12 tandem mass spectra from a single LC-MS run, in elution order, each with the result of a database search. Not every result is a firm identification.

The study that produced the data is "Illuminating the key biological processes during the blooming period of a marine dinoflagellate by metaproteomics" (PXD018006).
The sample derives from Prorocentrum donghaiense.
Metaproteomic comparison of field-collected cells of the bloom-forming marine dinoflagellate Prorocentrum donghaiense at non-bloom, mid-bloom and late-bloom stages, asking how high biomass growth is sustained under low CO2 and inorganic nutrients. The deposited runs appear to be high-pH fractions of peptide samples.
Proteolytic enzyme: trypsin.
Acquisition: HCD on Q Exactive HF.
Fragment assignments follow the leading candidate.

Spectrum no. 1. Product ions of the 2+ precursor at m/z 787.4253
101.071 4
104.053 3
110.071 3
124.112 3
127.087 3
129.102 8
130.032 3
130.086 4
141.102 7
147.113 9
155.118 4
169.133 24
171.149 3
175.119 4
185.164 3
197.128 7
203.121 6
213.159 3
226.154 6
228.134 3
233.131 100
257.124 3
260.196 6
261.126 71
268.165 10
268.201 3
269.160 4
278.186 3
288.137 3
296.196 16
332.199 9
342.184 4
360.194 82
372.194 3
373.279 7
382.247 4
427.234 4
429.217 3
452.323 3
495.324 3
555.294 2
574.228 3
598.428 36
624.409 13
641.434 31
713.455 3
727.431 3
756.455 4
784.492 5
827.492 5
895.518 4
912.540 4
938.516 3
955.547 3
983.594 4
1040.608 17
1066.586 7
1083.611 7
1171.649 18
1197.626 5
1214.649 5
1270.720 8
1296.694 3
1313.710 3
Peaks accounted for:
* 147.113 = y1 +K
* 260.196 = y2 +L
* 373.279 = y3 +L
* 641.434 = y5 +PK[+43.0058]
* 756.455 = y6 +D
* 827.492 = y7 +A
* 955.547 = y8 +Q
* 1083.611 = y10 +GA
* 1214.649 = y11 +M
* 1313.710 = y12 +V
* 261.126 = b2 +M[+15.9949]I
* 360.194 = b3 +V
* 129.102 = y1-H2O
* 130.086 = y1-NH3
* 624.409 = y5-NH3
* 938.516 = y8-NH3
* 1066.586 = y10-NH3
* 1197.626 = y11-NH3
* 1296.694 = y12-NH3
* 197.128 = b2-CH4SO
* 296.196 = b3-CH4SO
* 342.184 = b3-H2O
* 427.234 = b4-CH4SO
* 555.294 = b6-CH4SO
* 233.131 = a2
* 332.199 = a3
* 185.164 = internal IV-CO
* 213.159 = internal IV
* 257.124 = internal GAQ
* 269.160 = internal PK[+43.0058]
* 288.137 = internal VMG
* 495.324 = internal PK[+43.0058]LL
* 101.071 = imm. Q
* 104.053 = imm. M
Peptide: M[+15.9949]IVMGAQADPK[+43.0058]LLK
How sure: moderate

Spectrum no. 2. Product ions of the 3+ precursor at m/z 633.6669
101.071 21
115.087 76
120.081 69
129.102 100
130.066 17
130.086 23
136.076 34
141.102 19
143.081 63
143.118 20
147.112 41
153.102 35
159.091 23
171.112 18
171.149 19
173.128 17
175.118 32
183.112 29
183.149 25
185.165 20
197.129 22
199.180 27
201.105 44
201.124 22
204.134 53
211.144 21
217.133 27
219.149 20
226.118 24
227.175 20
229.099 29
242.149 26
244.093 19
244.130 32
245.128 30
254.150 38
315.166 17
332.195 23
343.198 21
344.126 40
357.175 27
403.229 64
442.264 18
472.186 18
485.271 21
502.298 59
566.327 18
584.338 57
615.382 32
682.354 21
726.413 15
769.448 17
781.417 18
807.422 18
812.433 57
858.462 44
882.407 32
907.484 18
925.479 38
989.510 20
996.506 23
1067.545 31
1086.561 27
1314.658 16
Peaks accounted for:
* 147.112 = y1 +K
* 204.134 = y2 +G
* 332.195 = y3 +Q
* 403.229 = y4 +A
* 502.298 = y5 +V
* 615.382 = y6 +L
* 858.462 = y8 +DQ
* 989.510 = y9 +M
* 1086.561 = y10 +P
* 1314.658 = y12 +PM
* 143.081 = b2 +AA
* 242.149 = b3 +V
* 357.175 = b4 +D
* 485.271 = b5 +K
* 584.338 = b6 +V
* 812.433 = b8 +PM
* 129.102 = y1-H2O
* 130.086 = y1-NH3
* 315.166 = y3-NH3
* 726.413 = y7-NH3
* 566.327 = b6-H2O
* 115.087 = a2
* 343.198 = internal VDK
* 344.126 = internal PMD
* 442.264 = internal VDKV
* 472.186 = internal PMDQ
* 101.071 = imm. Q
Peptide: AAVDKVPMPMDQLVAQGK via the M+1 peak
How sure: very high
Matched intensity: 51%
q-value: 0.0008
Order not shown by the fragments: P7-M8, D11-Q12

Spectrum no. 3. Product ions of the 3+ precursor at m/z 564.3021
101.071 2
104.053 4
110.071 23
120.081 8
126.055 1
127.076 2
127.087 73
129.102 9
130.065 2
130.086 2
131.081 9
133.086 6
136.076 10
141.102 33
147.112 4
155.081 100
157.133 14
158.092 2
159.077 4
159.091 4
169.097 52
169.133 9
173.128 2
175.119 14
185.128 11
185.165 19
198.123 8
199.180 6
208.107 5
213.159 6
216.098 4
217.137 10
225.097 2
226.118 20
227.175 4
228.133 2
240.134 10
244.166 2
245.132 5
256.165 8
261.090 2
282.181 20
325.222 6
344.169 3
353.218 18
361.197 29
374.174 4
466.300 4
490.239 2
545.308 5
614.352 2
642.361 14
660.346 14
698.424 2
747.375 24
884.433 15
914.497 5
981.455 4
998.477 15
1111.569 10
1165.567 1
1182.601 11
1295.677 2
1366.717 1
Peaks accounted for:
* 175.119 = y1 +R
* 361.197 = y2 +W
* 490.239 = y3 +E
* 660.346 = y5 +GL
* 747.375 = y6 +S
* 884.433 = y7 +H
* 998.477 = y8 +N
* 1111.569 = y9 +L
* 1182.601 = y10 +A
* 1295.677 = y11 +I
* 1366.717 = y12 +A
* 155.081 = b2 +GP
* 226.118 = b3 +A
* 158.092 = y1-NH3
* 344.169 = y2-NH3
* 981.455 = y8-NH3
* 1165.567 = y10-NH3
* 208.107 = b3-H2O
* 127.087 = a2
* 198.123 = a3
* 141.102 = internal PA-CO
* 157.133 = internal AI-CO
* 169.097 = internal PA
* 185.128 = internal AI
* 225.097 = internal HS
* 228.133 = internal LN
* 240.134 = internal APA
* 256.165 = internal AIA
* 282.181 = internal PAI
* 353.218 = internal APAI
* 466.300 = internal PAIAL
* 110.071 = imm. H
* 159.091 = imm. W
Peptide: GPAPAIALNHSGLEWR via the M+2 peak
How sure: very high
Matched intensity: 77%
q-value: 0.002
Order not shown by the fragments: G1-P2, G12-L13

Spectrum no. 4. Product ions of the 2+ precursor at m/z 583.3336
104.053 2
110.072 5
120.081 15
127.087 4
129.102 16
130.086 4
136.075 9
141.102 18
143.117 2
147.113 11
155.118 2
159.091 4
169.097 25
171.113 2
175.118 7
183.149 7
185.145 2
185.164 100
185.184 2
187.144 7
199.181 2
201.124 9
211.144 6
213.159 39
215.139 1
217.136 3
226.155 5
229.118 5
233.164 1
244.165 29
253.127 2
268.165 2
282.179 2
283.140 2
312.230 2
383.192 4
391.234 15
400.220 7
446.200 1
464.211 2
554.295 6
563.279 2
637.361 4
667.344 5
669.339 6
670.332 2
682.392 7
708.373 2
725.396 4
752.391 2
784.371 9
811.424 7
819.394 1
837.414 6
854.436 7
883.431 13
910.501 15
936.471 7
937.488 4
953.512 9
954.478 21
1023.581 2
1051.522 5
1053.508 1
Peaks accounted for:
* 147.113 = y1 +K
* 244.165 = y2 +P
* 391.234 = y3 +F
* 554.295 = y4 +Y
* 725.396 = y5 +K[+43.0058]
* 854.436 = y6 +E
* 953.512 = y7 +V
* 213.159 = b2 +VI
* 312.230 = b3 +V
* 129.102 = y1-H2O
* 130.086 = y1-NH3
* 226.155 = y2-H2O
* 708.373 = y5-NH3
* 837.414 = y6-NH3
* 936.471 = y7-NH3
* 185.164 = a2
* 201.124 = internal VE-CO
* 229.118 = internal VE
* 400.220 = internal VEK[+43.0058]
* 446.200 = internal EK[+43.0058]Y-H2O
* 464.211 = internal EK[+43.0058]Y
* 563.279 = internal VEK[+43.0058]Y
* 120.081 = imm. F
* 136.075 = imm. Y
Peptide: VIVEK[+43.0058]YFPK
How sure: high
Matched intensity: 59%
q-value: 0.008
Order not shown by the fragments: V1-I2

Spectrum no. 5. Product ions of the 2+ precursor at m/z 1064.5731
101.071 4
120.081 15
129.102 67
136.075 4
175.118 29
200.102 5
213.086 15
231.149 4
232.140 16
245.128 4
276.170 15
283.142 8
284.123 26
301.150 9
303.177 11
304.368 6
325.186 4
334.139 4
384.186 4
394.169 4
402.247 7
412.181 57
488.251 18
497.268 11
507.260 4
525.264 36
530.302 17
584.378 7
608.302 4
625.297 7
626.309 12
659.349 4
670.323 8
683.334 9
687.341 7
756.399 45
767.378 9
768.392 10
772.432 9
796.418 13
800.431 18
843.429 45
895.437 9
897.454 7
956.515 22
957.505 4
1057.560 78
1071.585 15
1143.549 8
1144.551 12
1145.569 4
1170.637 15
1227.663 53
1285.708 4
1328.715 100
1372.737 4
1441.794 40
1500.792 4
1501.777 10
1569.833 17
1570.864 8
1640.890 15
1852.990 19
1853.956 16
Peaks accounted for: none made
Peptide: no peptide assigned

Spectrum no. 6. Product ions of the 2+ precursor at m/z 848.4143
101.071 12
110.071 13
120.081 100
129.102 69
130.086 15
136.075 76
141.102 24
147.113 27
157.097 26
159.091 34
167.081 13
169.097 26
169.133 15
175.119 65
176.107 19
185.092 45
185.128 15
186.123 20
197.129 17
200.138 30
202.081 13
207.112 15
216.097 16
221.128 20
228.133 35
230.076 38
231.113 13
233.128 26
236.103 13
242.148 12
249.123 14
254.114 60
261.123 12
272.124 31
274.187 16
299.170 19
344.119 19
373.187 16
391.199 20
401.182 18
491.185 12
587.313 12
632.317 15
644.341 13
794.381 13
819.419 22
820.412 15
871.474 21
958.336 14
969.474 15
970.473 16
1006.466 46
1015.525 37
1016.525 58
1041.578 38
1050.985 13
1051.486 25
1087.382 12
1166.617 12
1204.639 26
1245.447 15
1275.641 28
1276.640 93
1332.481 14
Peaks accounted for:
* 175.119 = y1 +R
* 644.341 = y6
* 871.474 = y8 +NL
* 1041.578 = y10 +GL
* 1204.639 = y11 +Y
* 230.076 = b2 +ND
* 344.119 = b3 +N
* 491.185 = b4 +F
* 1051.486 = b9
* 202.081 = a2
* 242.148 = internal AAV
* 299.170 = internal LNA
* 120.081 = imm. F
* 136.075 = imm. Y
Peptide: NDNFYGLNLNAAVNR via the M+1 peak
How sure: very high
Matched intensity: 29%
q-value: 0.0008
Order not shown by the fragments: N1-D2, G6-L7, N8-L9, N10-N14

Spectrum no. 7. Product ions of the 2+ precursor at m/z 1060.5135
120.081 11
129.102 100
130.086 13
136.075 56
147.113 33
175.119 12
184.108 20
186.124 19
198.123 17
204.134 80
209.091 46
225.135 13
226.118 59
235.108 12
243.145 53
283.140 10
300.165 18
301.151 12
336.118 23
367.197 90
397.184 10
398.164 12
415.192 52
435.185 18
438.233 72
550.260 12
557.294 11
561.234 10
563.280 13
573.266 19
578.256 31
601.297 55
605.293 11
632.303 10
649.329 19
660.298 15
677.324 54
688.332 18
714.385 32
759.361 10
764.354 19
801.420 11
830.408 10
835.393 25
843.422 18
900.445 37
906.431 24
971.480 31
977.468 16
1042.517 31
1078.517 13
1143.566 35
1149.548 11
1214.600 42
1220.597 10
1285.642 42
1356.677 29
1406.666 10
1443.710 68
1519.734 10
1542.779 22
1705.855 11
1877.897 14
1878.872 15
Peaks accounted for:
* 147.113 = y1 +K
* 204.134 = y2 +G
* 367.197 = y3 +Y
* 438.233 = y4 +A
* 601.297 = y5 +Y
* 714.385 = y6 +L
* 843.422 = y7 +E
* 900.445 = y8 +G
* 971.480 = y9 +A
* 1042.517 = y10 +A
* 186.124 = b2 +GK
* 243.145 = b3 +G
* 759.361 = b16(2+)
* 129.102 = y1-H2O
* 130.086 = y1-NH3
* 677.324 = y14-NH3(2+)
* 225.135 = b3-H2O
* 226.118 = b3-NH3
* 235.108 = internal YA
* 301.151 = internal KGD
* 336.118 = internal GDY
* 435.185 = internal GDYV
* 136.075 = imm. Y
Peptide: GKGDYVQAAADAAGELYAYGK via the M+2 peak
How sure: very high
Matched intensity: 53%
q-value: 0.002
Order not shown by the fragments: G1-K2, D4-D11

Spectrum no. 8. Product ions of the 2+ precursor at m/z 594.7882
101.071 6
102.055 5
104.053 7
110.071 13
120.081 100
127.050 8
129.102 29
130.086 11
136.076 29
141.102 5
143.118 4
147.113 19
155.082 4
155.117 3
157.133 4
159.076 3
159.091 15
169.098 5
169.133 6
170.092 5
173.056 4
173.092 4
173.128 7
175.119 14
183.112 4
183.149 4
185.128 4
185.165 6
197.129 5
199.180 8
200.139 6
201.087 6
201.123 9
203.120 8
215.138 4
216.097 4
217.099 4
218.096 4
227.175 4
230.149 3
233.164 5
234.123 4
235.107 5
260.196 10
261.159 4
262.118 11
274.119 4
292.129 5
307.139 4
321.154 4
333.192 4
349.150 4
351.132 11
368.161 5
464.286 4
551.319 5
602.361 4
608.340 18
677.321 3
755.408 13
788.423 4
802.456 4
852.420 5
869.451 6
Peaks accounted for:
* 147.113 = y1 +K
* 260.196 = y2 +L
* 464.286 = y4 +GF
* 551.319 = y5 +S
* 608.340 = y6 +G
* 755.408 = y7 +F
* 869.451 = y8 +N
* 173.056 = b2 +GD
* 129.102 = y1-H2O
* 130.086 = y1-NH3
* 852.420 = y8-NH3
* 292.129 = a3
* 349.150 = internal FGSG
* 120.081 = imm. F
Peptide: GDFNFGSGFLK
How sure: very high
Matched intensity: 43%
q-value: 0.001
Cleavage: one end was not made by the enzyme
Order not shown by the fragments: G1-D2, G8-F9

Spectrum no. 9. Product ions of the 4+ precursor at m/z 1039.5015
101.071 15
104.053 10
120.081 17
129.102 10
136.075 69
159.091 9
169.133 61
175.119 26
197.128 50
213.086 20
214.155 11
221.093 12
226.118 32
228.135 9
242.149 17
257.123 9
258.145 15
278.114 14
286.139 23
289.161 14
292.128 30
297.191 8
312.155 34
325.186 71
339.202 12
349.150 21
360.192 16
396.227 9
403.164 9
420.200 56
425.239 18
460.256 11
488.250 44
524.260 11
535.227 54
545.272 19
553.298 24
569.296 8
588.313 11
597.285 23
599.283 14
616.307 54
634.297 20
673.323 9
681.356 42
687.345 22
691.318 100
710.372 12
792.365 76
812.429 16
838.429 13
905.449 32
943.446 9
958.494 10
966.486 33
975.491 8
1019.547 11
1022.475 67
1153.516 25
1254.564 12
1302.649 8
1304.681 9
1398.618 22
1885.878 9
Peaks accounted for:
* 175.119 = y1 +R
* 792.365 = y6
* 553.298 = b6
* 681.356 = b7 +Q
* 101.071 = imm. Q
* 120.081 = imm. F
* 159.091 = imm. W
Peptide: IGLPDGQNFAFSRWEPARGPGQDDLVITHWQ[+0.9840]WQSSR via the M+2 peak
How sure: very low
Close rivals: IGLPDGQNFAFSRWEPARGPGQDDLVITHWQWQ[+0.9840]SSR via the M+2 peak (very low); IGLPDGQN[+0.9840]FAFSRWEPARGPGQDDLVITHWQWQSSR via the M+2 peak (very low)

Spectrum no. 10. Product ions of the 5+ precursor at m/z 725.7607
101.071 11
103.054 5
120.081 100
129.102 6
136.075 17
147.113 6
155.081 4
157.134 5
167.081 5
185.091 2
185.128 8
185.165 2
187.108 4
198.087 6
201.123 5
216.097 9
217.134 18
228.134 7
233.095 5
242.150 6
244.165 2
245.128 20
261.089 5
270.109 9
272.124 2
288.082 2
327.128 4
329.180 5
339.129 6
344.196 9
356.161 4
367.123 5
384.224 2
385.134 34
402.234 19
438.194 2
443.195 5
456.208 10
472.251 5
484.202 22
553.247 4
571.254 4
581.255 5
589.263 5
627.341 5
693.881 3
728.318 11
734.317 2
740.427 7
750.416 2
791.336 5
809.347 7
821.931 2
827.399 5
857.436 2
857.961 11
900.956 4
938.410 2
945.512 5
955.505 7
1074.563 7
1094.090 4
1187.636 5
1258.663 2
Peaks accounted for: none made
Peptide: unknown

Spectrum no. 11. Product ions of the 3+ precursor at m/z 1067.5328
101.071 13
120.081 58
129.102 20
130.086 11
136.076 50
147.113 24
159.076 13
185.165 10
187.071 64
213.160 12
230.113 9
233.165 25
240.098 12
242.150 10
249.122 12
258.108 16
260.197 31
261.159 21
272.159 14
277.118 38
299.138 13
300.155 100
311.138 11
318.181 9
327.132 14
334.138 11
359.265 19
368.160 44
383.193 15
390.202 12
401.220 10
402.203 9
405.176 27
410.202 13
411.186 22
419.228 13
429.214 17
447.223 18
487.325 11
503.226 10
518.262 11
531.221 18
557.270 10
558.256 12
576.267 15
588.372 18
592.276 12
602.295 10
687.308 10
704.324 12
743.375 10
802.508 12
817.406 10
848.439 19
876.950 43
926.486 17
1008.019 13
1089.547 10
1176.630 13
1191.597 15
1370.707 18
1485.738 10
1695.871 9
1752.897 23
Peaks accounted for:
* 147.113 = y1 +K
* 260.197 = y2 +L
* 359.265 = y3 +V
* 487.325 = y4 +Q
* 588.372 = y5 +T
* 802.508 = y7 +TL
* 1176.630 = y10 +NME
* 1370.707 = y12 +GH
* 1485.738 = y13 +D
* 743.375 = y13(2+)
* 1695.871 = y15 +PI
* 848.439 = y15(2+)
* 1752.897 = y16 +G
* 876.950 = y16(2+)
* 926.486 = y17(2+) +V
* 1008.019 = y18(2+) +Y
* 1089.547 = y19(2+) +Y
* 1191.597 = y21(2+) +GF
* 187.071 = b2 +GE
* 300.155 = b3 +L
* 447.223 = b4 +F
* 576.267 = b5 +E
* 704.324 = b6 +Q
* 817.406 = b7 +L
* 129.102 = y1-H2O
* 130.086 = y1-NH3
* 429.214 = b4-H2O
* 558.256 = b5-H2O
* 159.076 = a2
* 272.159 = a3
* 419.228 = a4
* 185.165 = internal VL-CO
* 213.160 = internal VL
* 230.113 = internal TQ
* 233.165 = internal LF-CO
* 240.098 = internal EQ-H2O
* 242.150 = internal QL
* 249.122 = internal FE-CO
* 258.108 = internal EQ
* 261.159 = internal LF
* 277.118 = internal FE
* 299.138 = internal YY-CO
* 311.138 = internal FY
* 318.181 = internal LGF
* 327.132 = internal YY
* 368.160 = internal GFY
* 383.193 = internal GPID
* 390.202 = internal ELF
* 405.176 = internal FEQ
* 518.262 = internal LFEQ
* 531.221 = internal GFYY
* 101.071 = imm. Q
* 120.081 = imm. F
* 136.076 = imm. Y
Peptide: GELFEQLGFYYVGPIDGHNMETLTQVLK via the M+2 peak
How sure: very high
Matched intensity: 90%
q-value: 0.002
Order not shown by the fragments: G1-E2, G8-F9, P14-I15, G17-H18, N19-E21, T22-L23

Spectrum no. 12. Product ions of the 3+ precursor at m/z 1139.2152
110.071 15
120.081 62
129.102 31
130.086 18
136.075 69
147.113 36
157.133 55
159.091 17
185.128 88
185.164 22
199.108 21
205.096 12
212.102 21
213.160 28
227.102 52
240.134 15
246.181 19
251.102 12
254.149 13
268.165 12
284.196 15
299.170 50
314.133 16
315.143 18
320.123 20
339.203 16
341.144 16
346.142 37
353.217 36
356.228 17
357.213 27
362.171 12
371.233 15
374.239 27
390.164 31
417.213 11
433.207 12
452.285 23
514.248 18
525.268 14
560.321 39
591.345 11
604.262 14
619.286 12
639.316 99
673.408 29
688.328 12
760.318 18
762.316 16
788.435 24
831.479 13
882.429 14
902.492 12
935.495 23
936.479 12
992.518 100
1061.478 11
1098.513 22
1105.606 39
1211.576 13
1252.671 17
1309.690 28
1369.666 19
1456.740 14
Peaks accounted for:
* 147.113 = y1 +K
* 246.181 = y2 +V
* 374.239 = y3 +Q
* 560.321 = y4 +W
* 673.408 = y5 +L
* 788.435 = y6 +D
* 935.495 = y7 +F
* 992.518 = y8 +G
* 1105.606 = y9 +L
* 1252.671 = y10 +F
* 1309.690 = y11 +G
* 185.128 = b2 +IA
* 299.170 = b3 +N
* 525.268 = b5 +PE
* 688.328 = b6 +Y
* 129.102 = y1-H2O
* 130.086 = y1-NH3
* 356.228 = y3-H2O
* 357.213 = y3-NH3
* 157.133 = a2
* 199.108 = internal PE-CO
* 205.096 = internal FG
* 212.102 = internal NP
* 227.102 = internal PE
* 251.102 = internal YS
* 315.143 = internal WQ
* 320.123 = internal DFG
* 341.144 = internal NPE
* 390.164 = internal PEY
* 433.207 = internal LGFD
* 604.262 = internal PEYVD
* 120.081 = imm. F
* 136.075 = imm. Y
* 159.091 = imm. W
Peptide: IANPEYVDDDKVYSYADFGFLGFDLWQVK via the M+1 peak
How sure: very high
Matched intensity: 64%
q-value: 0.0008
Order not shown by the fragments: I1-A2, P4-E5, V7-F18